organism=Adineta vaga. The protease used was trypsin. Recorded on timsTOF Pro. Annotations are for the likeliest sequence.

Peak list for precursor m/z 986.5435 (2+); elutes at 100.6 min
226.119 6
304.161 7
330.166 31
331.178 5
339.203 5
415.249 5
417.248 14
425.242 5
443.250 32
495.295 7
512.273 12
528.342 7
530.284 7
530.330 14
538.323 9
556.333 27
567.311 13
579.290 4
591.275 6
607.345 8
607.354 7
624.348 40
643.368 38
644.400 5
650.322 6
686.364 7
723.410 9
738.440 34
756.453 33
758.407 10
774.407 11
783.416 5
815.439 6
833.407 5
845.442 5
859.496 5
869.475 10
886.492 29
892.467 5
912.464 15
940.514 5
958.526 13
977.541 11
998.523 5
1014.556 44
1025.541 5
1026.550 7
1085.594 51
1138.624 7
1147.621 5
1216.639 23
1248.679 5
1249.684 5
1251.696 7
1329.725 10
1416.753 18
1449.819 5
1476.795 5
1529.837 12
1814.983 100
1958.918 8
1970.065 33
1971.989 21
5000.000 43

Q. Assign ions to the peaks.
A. 304.161: y2 | 330.166: b3 | 417.248: y3 | 425.242: b4-H2O | 443.250: b4 | 528.342: a5 | 530.330: y4 | 538.323: b5-H2O | 556.333: b5 | 643.368: b6 | 738.440: b7-H2O | 756.453: b7 | 869.475: b8-H2O | 886.492: y7 | 940.514: b9-H2O | 958.526: b9 | 977.541: precursor-H2O^2 | 1014.556: y8 | 1085.594: y9 | 1216.639: y10 | 1329.725: y11 | 1416.753: y12 | 1529.837: y13

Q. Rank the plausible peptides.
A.
* SLEILSLMAQELNLIER: 99%